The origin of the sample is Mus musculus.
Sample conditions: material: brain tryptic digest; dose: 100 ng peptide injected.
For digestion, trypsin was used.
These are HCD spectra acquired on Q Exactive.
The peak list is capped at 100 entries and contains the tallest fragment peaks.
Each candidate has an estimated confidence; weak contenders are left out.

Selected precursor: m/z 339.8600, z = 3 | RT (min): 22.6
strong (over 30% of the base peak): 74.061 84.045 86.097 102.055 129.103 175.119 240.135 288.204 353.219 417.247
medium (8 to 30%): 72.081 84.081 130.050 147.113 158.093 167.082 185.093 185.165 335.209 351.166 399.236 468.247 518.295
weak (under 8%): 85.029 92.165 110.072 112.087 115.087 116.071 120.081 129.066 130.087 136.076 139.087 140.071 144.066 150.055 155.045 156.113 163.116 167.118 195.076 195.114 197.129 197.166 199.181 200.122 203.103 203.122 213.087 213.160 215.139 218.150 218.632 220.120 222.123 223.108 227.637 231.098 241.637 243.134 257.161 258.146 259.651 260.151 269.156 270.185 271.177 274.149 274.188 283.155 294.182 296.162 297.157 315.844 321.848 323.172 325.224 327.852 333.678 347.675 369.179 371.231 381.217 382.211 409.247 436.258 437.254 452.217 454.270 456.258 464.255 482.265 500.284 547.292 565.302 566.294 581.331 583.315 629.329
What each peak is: 74.061 is immonium T, 84.045 is immonium E-H2O, 84.081 is immonium K-NH3, 86.097 is immonium L/I, 102.055 is a1, 112.087 is immonium R-NH3, 158.093 is y1-NH3, 175.119 is y1, 200.122 is y3-H2O^2, 203.103 is internal-ET-CO, 213.087 is internal-ET-H2O, 215.139 is internal-IE-CO, 231.098 is internal-ET, 240.135 is b2-H2O, 241.637 is b4-H2O^2, 243.134 is internal-IE, 258.146 is b2, 259.651 is y4^2, 271.177 is y2-NH3, 288.204 is y2, 353.219 is b3-H2O, 371.231 is b3, 399.236 is y3-H2O, 417.247 is y3, 482.265 is b4-H2O, 500.284 is y4-H2O, 518.295 is y4, 583.315 is b5-H2O, 629.329 is y5-H2O
Candidate: EKIETELR (confidence 99%)
PTMs: none; Molecular formula: C43H76N12O16; Explained intensity: 62%; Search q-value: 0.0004